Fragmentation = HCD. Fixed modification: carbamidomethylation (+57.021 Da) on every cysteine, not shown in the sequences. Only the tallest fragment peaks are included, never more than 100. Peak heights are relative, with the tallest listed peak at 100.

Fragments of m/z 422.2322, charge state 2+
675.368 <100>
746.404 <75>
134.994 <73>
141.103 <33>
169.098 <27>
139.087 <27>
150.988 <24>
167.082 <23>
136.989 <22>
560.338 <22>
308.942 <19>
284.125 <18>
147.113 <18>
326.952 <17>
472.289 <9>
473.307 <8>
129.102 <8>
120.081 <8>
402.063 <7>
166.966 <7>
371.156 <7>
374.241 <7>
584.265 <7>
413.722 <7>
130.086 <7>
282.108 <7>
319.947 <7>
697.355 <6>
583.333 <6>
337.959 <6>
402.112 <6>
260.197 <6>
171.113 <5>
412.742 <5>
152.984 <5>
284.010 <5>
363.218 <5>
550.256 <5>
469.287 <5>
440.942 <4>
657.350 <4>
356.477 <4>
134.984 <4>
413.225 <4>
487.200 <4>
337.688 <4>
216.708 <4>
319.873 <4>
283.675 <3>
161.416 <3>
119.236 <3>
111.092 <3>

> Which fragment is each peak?
y1 +K 147.11
y2 +I 260.20
y3 +N 374.24
y4 +V 473.31
y5 +S 560.34
y6 +D 675.37
y7 +A 746.40
b2 +PA 169.10
b3 +D 284.13
b4 +S 371.16
b6 +VN 584.27
b7 +I 697.36
y1-H2O 129.10
y1-NH3 130.09
y6-H2O 657.35
a2 141.10
precursor-H2O++ 413.23
precursor-NH3++ 413.72

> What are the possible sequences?
  PADSVNIK [secure]

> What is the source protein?
Cullin-5 (CUL5, Q93034), residues 522 to 529.

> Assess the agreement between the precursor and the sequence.
The m/z calculates to 422.2322, so the error is +0.1 ppm.

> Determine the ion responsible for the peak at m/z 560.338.
m/z 560.338: y5, the last 5 residues (SVNIK), charge 1+.